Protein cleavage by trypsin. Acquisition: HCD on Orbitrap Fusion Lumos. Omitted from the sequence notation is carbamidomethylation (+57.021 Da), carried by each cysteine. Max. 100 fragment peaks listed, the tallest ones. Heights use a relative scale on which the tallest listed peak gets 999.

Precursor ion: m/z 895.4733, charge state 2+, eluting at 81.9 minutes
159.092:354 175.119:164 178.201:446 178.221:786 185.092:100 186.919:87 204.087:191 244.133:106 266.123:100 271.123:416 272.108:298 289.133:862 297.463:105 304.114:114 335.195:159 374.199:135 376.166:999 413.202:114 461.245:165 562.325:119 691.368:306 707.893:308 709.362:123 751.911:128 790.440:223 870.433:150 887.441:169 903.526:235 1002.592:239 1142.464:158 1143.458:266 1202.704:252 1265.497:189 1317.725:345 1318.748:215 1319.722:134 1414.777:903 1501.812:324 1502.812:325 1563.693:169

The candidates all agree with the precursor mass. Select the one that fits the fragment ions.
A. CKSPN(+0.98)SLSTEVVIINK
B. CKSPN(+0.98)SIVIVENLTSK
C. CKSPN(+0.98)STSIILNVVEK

CKSPN(+0.98)SIVIVENLTSK, candidate B. Number of matched b and y ions: 8 for A, 14 for B and 7 for C.

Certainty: 98%
Labelled peaks: 335.195 y3, 562.325 y5, 691.368 y6, 790.440 y7, 903.526 y8, 1002.592 y9, 1202.704 y11, 1317.725 y12, 1414.777 y13, 707.893 y13^2, 1501.812 y14, 289.133 b2, 376.166 b3, 887.441 b8, 271.123 b2-H2O, 272.108 b2-NH3, 185.092 int(SP), 413.202 int(PN(+0.98)SI), 1502.812 y14+i